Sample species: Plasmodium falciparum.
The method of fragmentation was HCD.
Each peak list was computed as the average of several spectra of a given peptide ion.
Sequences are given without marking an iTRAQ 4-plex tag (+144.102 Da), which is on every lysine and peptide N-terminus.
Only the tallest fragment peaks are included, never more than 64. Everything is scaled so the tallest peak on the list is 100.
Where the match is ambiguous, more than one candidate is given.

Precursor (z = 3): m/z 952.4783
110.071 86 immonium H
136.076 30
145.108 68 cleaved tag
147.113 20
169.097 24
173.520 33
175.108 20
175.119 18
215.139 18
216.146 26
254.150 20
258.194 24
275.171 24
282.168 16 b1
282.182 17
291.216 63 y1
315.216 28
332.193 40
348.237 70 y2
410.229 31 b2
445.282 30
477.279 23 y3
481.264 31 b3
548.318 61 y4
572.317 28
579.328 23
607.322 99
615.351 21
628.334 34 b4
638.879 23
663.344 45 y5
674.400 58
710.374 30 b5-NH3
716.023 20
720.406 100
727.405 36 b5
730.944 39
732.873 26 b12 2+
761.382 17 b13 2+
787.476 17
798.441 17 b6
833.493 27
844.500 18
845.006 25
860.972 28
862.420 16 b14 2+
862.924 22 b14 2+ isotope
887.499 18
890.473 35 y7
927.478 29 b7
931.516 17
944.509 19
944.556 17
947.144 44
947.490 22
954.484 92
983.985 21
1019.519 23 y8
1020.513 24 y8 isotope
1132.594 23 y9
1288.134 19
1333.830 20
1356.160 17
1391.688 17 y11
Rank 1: HQAFVAELASHEGW[Oxidation]LENIDAEGK - 0.99
PTMs: oxidation on W14 | Explained intensity: 41% | Order not shown by the fragments: L8-E12, N17-I18